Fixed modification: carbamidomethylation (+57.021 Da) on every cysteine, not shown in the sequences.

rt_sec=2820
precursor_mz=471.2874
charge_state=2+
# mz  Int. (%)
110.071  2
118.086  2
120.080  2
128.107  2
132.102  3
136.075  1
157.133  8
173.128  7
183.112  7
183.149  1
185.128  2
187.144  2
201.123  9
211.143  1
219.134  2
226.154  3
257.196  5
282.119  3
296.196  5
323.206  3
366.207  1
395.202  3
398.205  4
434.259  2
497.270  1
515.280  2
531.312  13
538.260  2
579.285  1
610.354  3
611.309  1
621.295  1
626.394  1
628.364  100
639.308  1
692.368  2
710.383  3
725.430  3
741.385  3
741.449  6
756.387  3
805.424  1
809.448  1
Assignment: SLLEGKPVV (95%)
Mods: none
Elemental formula: C43H76N10O13
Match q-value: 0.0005
Precursor neutral mass: 940.560 Da
Residues the ladder does not order: S1-L2, L3-K6, P7-V8
Fragment matches: [(118.086, "y1"), (173.128, "a2"), (183.112, "b2-H2O"), (201.123, "b2"), (226.154, "int(KP)"), (296.196, "b3-H2O"), (610.354, "b6-H2O"), (628.364, "b6"), (741.449, "y7")]

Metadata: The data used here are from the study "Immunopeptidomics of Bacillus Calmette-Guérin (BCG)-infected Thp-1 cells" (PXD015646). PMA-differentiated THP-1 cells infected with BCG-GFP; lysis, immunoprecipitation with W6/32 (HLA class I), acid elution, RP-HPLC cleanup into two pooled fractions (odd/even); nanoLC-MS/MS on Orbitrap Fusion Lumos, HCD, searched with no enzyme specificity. Sample details: organism: Homo sapiens infected with Mycobacterium bovis BCG; strain: THP-1; material: macrophage-like cells (PMA-differentiated); treatment: infection with BCG-GFP; extract: HLA class I-bound peptides (W6/32 immunoprecipitation); fraction: pooled even HPLC fractions. Digestion protocol: none (no protease). Mass spectrometer used: Orbitrap Fusion Lumos.